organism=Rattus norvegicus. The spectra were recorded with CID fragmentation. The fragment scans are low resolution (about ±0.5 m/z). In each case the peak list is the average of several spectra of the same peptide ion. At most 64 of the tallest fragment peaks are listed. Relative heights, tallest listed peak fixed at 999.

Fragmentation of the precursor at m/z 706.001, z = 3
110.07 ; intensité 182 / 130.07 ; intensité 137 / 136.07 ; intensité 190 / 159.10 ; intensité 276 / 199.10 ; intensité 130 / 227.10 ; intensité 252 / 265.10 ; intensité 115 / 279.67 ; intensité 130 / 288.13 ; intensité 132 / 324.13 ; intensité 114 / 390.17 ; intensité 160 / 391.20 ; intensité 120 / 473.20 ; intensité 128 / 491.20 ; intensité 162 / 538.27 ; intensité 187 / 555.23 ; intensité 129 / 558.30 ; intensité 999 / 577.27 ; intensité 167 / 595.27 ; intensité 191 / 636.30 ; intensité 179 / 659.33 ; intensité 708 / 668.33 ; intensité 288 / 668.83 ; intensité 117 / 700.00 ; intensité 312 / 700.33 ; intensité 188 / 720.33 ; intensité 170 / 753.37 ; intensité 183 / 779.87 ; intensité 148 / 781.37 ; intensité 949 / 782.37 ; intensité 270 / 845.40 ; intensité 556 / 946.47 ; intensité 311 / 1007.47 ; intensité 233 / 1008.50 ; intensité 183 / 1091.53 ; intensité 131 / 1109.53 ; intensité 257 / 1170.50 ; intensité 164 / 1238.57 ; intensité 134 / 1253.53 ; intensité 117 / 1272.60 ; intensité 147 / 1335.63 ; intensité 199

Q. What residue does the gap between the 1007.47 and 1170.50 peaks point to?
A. The gap equals 163.03 and corresponds to tyrosine (Y), which has a residue mass of 163.06.

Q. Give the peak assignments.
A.
mz,ion
110.07,immonium H
136.07,immonium Y
159.10,immonium W
279.67,y5 2+
324.13,b3
538.27,b5
555.23,y9 2+
558.30,y5
595.27,b6
636.30,b11 2+
659.33,y6
668.33,y11 2+
700.00,prec-H2O 3+
720.33,b12-H2O 2+
753.37,a7
779.87,b13 2+
781.37,b7
782.37,b7 13C
845.40,y7
946.47,y8
1007.47,b9
1008.50,b9 13C
1091.53,y9-H2O
1109.53,y9
1170.50,b10
1238.57,y10
1253.53,b11-H2O
1335.63,y11

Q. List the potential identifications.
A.
- HGETLGWPEYTWTPNTAR	99%

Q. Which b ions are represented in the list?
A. b3, b5, b6, b7, b9, b10, b11 and b13.

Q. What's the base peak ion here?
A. Identity of m/z 558.30: y5 - the last 5 residues (PNTAR), charge 1+.

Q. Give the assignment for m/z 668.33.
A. Peak m/z 668.33 -> y11 2+: the last 11 residues (PEYTWTPNTAR), charge 2+.